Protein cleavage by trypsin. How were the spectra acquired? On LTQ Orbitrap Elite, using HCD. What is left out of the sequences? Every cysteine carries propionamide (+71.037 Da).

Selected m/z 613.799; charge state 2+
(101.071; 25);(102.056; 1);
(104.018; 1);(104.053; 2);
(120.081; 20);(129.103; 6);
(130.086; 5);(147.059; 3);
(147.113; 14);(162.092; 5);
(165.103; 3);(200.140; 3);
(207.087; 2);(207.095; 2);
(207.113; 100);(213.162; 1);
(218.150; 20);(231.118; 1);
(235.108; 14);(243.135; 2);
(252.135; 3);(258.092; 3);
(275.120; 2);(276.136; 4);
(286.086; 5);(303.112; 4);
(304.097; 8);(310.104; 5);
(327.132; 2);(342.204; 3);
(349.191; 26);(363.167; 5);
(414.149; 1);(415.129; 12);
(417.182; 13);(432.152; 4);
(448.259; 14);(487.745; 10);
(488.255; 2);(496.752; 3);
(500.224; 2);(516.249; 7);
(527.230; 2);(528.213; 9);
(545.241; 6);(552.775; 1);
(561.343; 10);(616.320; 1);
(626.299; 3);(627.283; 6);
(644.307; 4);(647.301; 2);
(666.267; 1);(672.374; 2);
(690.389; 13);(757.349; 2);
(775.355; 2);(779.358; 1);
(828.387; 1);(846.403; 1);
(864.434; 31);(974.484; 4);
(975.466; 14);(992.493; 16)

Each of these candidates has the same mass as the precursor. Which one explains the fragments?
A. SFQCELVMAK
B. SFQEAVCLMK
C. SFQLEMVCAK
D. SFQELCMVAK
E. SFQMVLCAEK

Option A. Match counts for b and y ions: 11 for A, 6 for B, 7 for C, 8 for D and 6 for E.

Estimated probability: 99%
Fragment ions:
- 101.071: Imm-Q
- 102.056: Imm-E
- 104.053: Imm-M
- 120.081: Imm-F
- 129.103: y1-H2O
- 130.086: y1-NH3
- 147.113: y1
- 200.140: y2-H2O
- 207.113: a2
- 213.162: int(LV)
- 218.150: y2
- 231.118: int(VM)
- 235.108: b2
- 243.135: int(EL)
- 275.120: int(QC-CO)
- 276.136: int(FQ)
- 286.086: int(CE-H2O)
- 303.112: int(QC)
- 304.097: int(CE)
- 342.204: int(ELV)
- 349.191: y3
- 363.167: b3
- 417.182: int(CEL)
- 448.259: y4
- 487.745: y8-H2O²⁺
- 496.752: y8²⁺
- 516.249: int(CELV)
- 545.241: int(QCEL)
- 561.343: y5
- 672.374: y6-H2O
- 690.389: y6
- 864.434: y7
- 974.484: y8-H2O
- 975.466: y8-NH3
- 992.493: y8